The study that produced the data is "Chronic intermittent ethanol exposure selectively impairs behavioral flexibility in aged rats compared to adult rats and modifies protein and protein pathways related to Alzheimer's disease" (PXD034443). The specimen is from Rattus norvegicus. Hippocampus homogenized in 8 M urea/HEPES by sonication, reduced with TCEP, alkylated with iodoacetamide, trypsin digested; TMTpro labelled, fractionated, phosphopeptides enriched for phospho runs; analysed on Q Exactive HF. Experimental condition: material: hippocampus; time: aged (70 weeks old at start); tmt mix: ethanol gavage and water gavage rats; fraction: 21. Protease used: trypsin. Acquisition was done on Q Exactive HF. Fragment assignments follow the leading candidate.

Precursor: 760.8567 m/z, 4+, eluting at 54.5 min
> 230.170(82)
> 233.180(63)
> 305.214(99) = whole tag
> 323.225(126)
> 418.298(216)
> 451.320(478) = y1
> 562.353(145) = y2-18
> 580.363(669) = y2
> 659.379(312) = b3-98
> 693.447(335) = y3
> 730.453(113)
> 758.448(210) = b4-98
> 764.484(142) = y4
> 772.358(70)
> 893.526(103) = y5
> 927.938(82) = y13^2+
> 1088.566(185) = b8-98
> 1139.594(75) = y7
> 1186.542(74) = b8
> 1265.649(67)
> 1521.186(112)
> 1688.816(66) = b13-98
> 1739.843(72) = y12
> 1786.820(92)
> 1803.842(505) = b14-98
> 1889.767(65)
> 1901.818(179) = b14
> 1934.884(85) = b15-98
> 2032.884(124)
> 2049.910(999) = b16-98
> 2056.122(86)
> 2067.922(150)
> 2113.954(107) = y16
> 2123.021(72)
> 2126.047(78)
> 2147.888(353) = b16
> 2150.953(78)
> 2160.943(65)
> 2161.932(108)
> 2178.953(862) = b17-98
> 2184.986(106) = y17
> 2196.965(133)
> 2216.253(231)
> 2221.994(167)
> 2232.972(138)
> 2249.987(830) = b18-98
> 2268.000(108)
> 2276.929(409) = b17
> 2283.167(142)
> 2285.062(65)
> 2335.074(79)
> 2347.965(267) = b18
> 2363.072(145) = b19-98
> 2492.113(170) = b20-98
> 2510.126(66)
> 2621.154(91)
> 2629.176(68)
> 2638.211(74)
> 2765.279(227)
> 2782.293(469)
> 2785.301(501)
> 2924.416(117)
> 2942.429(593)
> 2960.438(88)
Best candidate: (tmtpro)-RES(ph)VASGDDRAEEDMDEALEK(tmtpro), 30%; else (tmtpro)-RESVAS(ph)GDDRAEEDMDEALEK(tmtpro), 15%
Observed mass: 3039.398 Da